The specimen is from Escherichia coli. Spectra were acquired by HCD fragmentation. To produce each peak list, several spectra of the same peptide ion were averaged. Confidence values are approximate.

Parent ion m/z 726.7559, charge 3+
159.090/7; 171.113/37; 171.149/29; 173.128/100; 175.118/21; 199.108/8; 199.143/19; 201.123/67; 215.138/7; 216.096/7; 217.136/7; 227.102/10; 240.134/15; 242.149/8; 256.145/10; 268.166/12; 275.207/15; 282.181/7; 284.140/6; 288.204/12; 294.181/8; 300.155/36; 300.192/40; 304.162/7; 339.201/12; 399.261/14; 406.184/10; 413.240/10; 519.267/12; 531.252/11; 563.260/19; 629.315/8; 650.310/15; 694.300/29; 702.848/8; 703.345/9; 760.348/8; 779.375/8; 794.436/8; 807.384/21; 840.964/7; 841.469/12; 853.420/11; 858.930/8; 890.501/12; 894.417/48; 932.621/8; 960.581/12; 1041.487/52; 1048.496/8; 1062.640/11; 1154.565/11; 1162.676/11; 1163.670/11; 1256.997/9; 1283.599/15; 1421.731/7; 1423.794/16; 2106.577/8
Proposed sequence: SIVVVSAVNFTTGGPFTILKK (fairly confident)
Calculated monoisotopic mass: 2177.2460 Da
Protein's organism: Escherichia coli
Ion assignments: 173.128 -> a2 | 201.123 -> b2 | 216.096 -> TGG internal | 275.207 -> y2 | 282.181 -> b3-H2O | 300.192 -> b3 | 399.261 -> b4 | 840.964 -> y16 2+ | 841.469 -> y16 2+ isotope | 890.501 -> y17 2+ | 960.581 -> y9 | 1162.676 -> y11 | 1163.670 -> y11 isotope | 1423.794 -> y13